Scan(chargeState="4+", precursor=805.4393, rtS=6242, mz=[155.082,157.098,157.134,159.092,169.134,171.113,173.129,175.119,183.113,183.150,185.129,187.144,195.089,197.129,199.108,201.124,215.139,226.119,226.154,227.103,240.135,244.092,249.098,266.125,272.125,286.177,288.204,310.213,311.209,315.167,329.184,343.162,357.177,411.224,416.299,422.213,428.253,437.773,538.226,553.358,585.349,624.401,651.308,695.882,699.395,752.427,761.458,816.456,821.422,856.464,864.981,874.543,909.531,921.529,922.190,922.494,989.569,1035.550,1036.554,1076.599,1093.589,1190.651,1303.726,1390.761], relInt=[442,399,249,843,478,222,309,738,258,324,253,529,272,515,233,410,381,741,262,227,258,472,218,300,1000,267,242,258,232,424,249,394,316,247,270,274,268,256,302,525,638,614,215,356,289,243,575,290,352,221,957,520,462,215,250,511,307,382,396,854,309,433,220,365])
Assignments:
175.119,y1 +R
288.204,y2 +L
416.299,y3 +K
553.358,y4 +H
624.401,y5 +A
761.458,y6 +H
874.543,y7 +L
437.773,y7^2
989.569,y8 +D
1076.599,y9 +S
1303.726,y11 +NL
1390.761,y12 +S
695.882,y12^2
752.427,y13^2 +L
816.456,y15^2 +GA
864.981,y16^2 +P
921.529,y17^2 +L
1036.554,y19^2 +DD
157.098,b2 +VG
272.125,b3 +D
343.162,b4 +A
856.464,y16-NH3^2
315.167,a4
155.082,internal PG
157.134,internal AL-CO
171.113,internal AV
173.129,internal LS-CO
183.113,internal LS-H2O
185.129,internal AL
187.144,internal LT-CO
195.089,internal GH
197.129,internal LT-H2O
201.124,internal LS
215.139,internal LT
226.119,internal PGA
244.092,internal GDA
286.177,internal ALT
329.184,internal GALS
357.177,internal GDAL
428.253,internal LSNL
Possible identities:
1. VGDALTLAVGHLDDLPGALSNLSDLHAHKLR	very high, 99%
Modified residues: none | Mass error: +2.3 ppm | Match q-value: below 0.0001 | Observed mass: 3217.728 Da | Order not shown by the fragments: V1-G2, L5-L12, G17-A18, N21-L22

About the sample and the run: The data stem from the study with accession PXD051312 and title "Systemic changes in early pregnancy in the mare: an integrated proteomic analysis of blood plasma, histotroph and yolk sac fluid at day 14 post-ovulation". The sample was obtained from Equus caballus. Cleavage enzyme: trypsin. Fragment ions were generated by HCD.